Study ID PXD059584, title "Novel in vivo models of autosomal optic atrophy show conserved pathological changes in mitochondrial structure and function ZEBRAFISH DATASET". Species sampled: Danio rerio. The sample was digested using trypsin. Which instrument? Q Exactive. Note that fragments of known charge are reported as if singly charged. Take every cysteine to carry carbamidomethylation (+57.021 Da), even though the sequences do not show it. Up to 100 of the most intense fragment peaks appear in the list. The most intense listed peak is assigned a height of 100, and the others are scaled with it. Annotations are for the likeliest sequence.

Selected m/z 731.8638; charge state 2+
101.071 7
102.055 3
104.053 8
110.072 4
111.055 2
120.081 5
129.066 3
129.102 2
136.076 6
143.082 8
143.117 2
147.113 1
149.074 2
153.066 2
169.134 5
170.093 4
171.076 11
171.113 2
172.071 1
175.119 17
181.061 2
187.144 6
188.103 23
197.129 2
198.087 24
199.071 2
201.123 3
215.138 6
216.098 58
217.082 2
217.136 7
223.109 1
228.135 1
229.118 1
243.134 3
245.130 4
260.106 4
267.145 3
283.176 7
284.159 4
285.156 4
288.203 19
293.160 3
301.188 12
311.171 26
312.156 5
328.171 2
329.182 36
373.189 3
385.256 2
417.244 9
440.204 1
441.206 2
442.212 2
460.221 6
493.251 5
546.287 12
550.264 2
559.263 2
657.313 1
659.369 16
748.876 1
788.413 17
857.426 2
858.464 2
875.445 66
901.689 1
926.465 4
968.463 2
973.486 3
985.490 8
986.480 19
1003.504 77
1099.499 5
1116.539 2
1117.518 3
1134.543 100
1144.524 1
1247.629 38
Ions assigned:
mz,ion
175.119,y1 +R
288.203,y2 +L
417.244,y3 +E
546.287,y4 +E
659.369,y5 +I
788.413,y6 +E
875.445,y7 +S
1003.504,y8 +Q
1134.543,y9 +M
1247.629,y10 +L
216.098,b2 +NT
329.182,b3 +L
460.221,b4 +M
985.490,y8-H2O
986.480,y8-NH3
493.251,y8-H2O++
1116.539,y9-H2O
1117.518,y9-NH3
559.263,y9-NH3++
198.087,b2-H2O
199.071,b2-NH3
311.171,b3-H2O
312.156,b3-NH3
442.212,b4-H2O
188.103,a2
301.188,a3
187.144,internal TL-CO
197.129,internal TL-H2O
215.138,internal TL
217.082,internal SE
217.136,internal LM-CO
243.134,internal EI
245.130,internal LM
260.106,internal MQ
373.189,internal LMQ
101.071,imm. Q
102.055,imm. E
104.053,imm. M
Putative IDs:
1) NTLMQSEIEELR, 99%
Molecular formula: C60H103N17O23S; Calculated mass: 1461.7133 Da; Precursor error: -0.2 ppm; Backbone bonds with an ion: 10 of 11; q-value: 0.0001; Stretches of unproven order: N1-T2